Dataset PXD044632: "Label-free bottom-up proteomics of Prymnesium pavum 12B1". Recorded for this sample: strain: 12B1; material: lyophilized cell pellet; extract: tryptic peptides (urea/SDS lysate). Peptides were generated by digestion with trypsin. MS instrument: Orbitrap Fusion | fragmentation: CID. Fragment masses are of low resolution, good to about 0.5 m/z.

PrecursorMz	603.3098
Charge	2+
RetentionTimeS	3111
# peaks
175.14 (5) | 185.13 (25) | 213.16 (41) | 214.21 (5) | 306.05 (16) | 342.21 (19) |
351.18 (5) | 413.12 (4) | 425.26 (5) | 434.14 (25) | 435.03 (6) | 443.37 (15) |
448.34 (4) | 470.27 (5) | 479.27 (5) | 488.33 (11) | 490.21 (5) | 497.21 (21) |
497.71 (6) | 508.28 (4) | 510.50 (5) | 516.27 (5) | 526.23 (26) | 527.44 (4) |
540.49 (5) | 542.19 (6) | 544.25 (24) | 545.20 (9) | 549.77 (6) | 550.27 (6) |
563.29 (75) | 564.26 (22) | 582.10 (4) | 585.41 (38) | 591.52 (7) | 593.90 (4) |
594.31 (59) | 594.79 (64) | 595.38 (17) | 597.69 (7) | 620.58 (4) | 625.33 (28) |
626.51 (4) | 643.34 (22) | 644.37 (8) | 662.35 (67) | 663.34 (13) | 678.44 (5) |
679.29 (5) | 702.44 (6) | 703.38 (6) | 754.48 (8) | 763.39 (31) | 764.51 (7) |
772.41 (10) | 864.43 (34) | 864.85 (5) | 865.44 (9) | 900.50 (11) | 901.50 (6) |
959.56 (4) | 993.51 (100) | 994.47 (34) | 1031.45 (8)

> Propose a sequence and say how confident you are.
#1 LVETTVEQMR - 99%

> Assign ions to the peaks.
175.14: y1; 185.13: a2; 213.16: b2; 306.05: y2; 342.21: b3; 425.26: b4-H2O; 434.14: y3; 435.03: y3 isotope; 443.37: b4; 488.33: y8-H2O(2+); 497.21: y8(2+); 516.27: a5; 526.23: b5-H2O; 544.25: b5; 545.20: b5 isotope; 563.29: y4; 564.26: y4 isotope; 594.79: p-H2O(2+); 625.33: b6-H2O; 626.51: b6-H2O isotope; 643.34: b6; 662.35: y5; 663.34: y5 isotope; 754.48: b7-H2O; 763.39: y6; 764.51: y6 isotope; 772.41: b7; 864.43: y7; 900.50: b8; 901.50: b8 isotope; 993.51: y8; 994.47: y8 isotope; 1031.45: b9

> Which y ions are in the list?
y1, y2, y3, y4, y5, y6, y7 and y8.